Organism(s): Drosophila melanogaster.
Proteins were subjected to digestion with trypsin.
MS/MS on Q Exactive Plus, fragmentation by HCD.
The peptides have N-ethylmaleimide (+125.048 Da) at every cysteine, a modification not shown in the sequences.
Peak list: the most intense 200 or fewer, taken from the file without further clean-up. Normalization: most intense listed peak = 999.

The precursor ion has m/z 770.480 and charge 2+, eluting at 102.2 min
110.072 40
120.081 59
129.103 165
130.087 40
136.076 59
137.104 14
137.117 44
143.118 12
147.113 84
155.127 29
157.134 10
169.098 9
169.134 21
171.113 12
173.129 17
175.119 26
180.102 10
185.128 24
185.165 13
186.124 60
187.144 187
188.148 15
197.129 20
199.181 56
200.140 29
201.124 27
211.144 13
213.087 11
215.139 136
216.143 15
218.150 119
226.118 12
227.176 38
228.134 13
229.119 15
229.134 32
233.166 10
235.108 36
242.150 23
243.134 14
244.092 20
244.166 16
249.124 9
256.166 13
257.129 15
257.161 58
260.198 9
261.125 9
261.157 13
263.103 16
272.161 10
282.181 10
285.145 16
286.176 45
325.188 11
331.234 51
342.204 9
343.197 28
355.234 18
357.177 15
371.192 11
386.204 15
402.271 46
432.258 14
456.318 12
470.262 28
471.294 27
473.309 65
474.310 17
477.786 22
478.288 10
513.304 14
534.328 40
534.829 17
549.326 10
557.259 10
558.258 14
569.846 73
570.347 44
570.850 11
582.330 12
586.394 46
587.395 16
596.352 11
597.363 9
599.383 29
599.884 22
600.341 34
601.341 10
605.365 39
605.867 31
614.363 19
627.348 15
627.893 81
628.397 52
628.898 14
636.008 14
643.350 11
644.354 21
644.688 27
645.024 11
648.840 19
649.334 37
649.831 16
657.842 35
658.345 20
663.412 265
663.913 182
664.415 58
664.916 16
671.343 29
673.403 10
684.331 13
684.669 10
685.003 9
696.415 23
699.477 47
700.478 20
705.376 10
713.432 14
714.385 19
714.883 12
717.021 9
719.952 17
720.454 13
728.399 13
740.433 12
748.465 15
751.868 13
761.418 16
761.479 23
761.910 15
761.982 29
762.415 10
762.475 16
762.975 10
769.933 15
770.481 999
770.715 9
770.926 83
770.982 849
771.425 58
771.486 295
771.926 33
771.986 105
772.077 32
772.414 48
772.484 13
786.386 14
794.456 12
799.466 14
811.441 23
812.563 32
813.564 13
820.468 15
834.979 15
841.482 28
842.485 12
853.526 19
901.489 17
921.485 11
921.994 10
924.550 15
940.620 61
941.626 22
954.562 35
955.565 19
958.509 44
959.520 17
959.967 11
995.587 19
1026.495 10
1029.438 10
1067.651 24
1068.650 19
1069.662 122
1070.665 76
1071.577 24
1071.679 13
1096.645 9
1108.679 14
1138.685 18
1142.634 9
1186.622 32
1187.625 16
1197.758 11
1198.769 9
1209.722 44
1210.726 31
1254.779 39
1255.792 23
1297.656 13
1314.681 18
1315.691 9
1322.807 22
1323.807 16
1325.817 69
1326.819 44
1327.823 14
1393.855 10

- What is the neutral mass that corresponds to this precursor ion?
  The value is 1538.945 Da, the product of (m/z − 1.00728) and 2.

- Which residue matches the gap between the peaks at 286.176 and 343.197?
  That is a gap of 57.021, so it matches glycine (G) (residue mass 57.021).

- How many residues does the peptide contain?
  Residue count: 15.

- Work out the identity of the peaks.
  147.11	y1
218.15	y2
331.23	y3
402.27	y4
473.31	y5
586.39	y6
699.48	y7
812.56	y8
940.62	y9
1069.66	y10
1197.76	y11
599.38	y11++
1254.78	y12
627.89	y12++
1325.82	y13
663.41	y13++
719.95	y14++
215.14	b2
286.18	b3
343.20	b4
471.29	b5
600.34	b6
728.40	b7
841.48	b8
954.56	b9
477.79	b9++
1067.65	b10
534.33	b10++
1138.69	b11
569.85	b11++
1209.72	b12
605.37	b12++
1322.81	b13
1393.86	b14
129.10	y1-H2O
130.09	y1-NH3
200.14	y2-H2O
201.12	y2-NH3
197.13	b2-H2O
325.19	b4-H2O
582.33	b6-H2O
187.14	a2
761.48	prec-H2O++
770.48	prec++
157.13	int. IA-CO
185.13	int. IA
186.12	int. GK
199.18	int. LL-CO
227.18	int. LL
242.15	int. QL
256.17	int. IAA
257.16	int. AGK
355.23	int. QLL
371.19	int. EQL
386.20	int. KEQ
188.15	a2 M+1
216.14	b2 M+1
474.31	y5 M+1
478.29	b9++ M+1
534.83	b10++ M+1
570.35	b11++ M+1
570.85	b11++ M+2
587.40	y6 M+1
599.88	y11++ M+1
601.34	b6 M+1
605.87	b12++ M+1
628.40	y12++ M+1
628.90	y12++ M+2
663.91	y13++ M+1
664.42	y13++ M+2
664.92	y13++ M+3
700.48	y7 M+1
720.45	y14++ M+1
761.98	prec-H2O++ M+1
770.98	prec++ M+1
771.49	prec++ M+2
771.99	prec++ M+3
813.56	y8 M+1
842.49	b8 M+1
941.63	y9 M+1
955.57	b9 M+1
1068.65	b10 M+1
1070.67	y10 M+1
1198.77	y11 M+1
1210.73	b12 M+1
1255.79	y12 M+1
1323.81	b13 M+1
1326.82	y13 M+1
1327.82	y13 M+2

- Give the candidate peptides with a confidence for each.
  1) TIAGKEQLLIAAIAK [99%]

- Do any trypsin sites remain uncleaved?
  The sequence shows 1: after K5.

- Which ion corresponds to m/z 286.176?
  The identity of the m/z 286.176 peak is b3: the first 3 residues (TIA), charge 1+.